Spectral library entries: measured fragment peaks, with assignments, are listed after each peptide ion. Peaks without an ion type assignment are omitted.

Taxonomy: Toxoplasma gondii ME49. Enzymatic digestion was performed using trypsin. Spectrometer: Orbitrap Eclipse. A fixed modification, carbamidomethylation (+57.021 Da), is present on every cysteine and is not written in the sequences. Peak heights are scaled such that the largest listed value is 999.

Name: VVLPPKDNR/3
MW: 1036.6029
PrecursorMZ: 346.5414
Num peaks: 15
84.080 400 immonium K-NH3
86.096 587 immonium L/I
158.092 239 y1-NH3
171.149 325 a2
175.119 999 y1
199.144 131 b2
289.162 557 y2
315.172 290 y5++
363.699 447 y6++
404.189 114 y3
438.235 106 int(PPKD)
532.284 171 y4
612.314 81 y5-NH3
629.337 696 y5
726.388 217 y6
Reliability: 99%

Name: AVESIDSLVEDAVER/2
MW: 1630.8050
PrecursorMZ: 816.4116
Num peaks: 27
102.055 25 immonium E
143.118 280 a2
171.113 278 b2
173.129 68 int(SI-CO)
175.119 122 y1
199.072 61 int(ES-H2O)
201.124 42 int(SI)
217.082 49 int(ES)
229.119 55 int(VE)
300.154 105 b3
369.179 192 b4-H2O
387.185 102 b4
403.231 48 y3
445.196 56 int(ESID)
474.268 240 y4
482.260 54 b5-H2O
589.297 102 y5
718.339 321 y6
930.491 228 y8
1017.524 473 y9
1114.536 83 y10-H2O
1132.552 999 y10
1245.634 216 y11
1314.666 49 y12-H2O
1332.672 326 y12
1443.707 66 y13-H2O
1461.712 139 y13
Reliability: 99%

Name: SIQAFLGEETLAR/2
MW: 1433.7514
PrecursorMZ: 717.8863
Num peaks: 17
101.071 222 immonium Q
102.055 75 immonium E
120.081 596 immonium F
173.129 402 a2
175.119 435 y1
187.145 147 int(TL-CO)
200.101 112 int(QA)
201.123 266 b2
215.140 128 int(TL)
329.184 169 b3
400.216 153 b4
608.820 260 y11-H2O++
775.397 999 y7
888.483 589 y8
1035.543 543 y9
1106.589 664 y10
1234.639 316 y11
Reliability: 99%